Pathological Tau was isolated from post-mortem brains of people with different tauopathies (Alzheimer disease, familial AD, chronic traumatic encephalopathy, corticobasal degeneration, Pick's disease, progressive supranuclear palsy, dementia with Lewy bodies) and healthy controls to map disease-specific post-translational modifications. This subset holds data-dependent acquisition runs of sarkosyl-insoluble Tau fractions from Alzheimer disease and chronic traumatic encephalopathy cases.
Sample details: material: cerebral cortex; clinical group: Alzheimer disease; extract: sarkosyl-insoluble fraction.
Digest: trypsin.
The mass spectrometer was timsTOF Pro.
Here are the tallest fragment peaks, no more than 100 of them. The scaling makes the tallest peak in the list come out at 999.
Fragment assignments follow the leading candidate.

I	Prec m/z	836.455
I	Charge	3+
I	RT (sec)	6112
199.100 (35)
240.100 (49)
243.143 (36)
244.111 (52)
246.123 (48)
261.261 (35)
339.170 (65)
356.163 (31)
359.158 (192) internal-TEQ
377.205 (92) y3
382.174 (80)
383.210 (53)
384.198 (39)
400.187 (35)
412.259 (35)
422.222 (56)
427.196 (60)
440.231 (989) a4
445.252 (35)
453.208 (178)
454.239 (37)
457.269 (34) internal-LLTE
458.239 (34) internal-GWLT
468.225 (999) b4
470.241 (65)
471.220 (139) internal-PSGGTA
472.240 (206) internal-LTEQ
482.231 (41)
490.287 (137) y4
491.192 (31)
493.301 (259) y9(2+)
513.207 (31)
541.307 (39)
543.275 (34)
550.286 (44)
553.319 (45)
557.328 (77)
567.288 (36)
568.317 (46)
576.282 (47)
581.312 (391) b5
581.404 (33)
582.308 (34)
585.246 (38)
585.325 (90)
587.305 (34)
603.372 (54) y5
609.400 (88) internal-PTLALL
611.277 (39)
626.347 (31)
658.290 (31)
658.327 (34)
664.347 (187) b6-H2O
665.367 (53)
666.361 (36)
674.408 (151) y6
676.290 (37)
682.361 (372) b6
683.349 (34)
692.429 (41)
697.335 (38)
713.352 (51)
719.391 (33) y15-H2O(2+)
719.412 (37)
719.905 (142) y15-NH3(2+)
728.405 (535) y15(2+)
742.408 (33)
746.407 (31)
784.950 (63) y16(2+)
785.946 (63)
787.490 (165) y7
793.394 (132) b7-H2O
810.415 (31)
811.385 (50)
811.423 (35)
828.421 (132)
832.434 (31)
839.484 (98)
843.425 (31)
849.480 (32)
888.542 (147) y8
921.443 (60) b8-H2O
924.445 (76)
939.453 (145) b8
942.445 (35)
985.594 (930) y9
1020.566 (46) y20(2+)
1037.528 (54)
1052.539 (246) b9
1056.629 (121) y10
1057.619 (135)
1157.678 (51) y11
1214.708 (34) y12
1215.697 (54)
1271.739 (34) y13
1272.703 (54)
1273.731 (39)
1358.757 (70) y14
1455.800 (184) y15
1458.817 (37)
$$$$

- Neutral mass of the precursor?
  With 1.00728 as the proton mass, (m/z − 1.00728) × 3 = 2506.343 Da.

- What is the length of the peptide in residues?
  The peptide is 24 residues long.

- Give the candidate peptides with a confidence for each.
  [-17.0265]-QIGWLTEQLPSGGTAPTLALLTEK - 99%

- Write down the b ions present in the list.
  b4, b5, b6, b8 and b9.

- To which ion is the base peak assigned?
  It is b4 at m/z 468.225: the first 4 residues (QIGW), charge 1+.